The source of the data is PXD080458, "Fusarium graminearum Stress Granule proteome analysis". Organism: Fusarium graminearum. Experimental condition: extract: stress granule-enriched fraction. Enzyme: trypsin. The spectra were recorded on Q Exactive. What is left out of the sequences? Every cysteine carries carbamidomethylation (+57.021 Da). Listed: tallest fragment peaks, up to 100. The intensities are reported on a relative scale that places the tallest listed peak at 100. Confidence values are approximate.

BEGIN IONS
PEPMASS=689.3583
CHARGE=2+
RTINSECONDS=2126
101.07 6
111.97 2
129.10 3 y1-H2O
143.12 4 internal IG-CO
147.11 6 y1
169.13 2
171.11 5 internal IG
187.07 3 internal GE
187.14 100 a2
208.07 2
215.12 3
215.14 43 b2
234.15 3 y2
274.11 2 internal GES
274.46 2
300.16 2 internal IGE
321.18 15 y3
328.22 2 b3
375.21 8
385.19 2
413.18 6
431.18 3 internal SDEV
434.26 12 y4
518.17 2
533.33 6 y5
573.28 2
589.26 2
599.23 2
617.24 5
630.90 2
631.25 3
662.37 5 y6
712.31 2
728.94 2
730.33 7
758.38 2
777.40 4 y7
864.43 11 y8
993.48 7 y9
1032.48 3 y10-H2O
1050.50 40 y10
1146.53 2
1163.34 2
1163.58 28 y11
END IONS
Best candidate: TIIGESDEVISSK, very high
Modifications: none | Theoretical neutral mass: 1376.7035 Da | Error: -1.0 ppm | Matched intensity: 82% | Species: Gibberella zeae | Order not shown by the fragments: T1-I2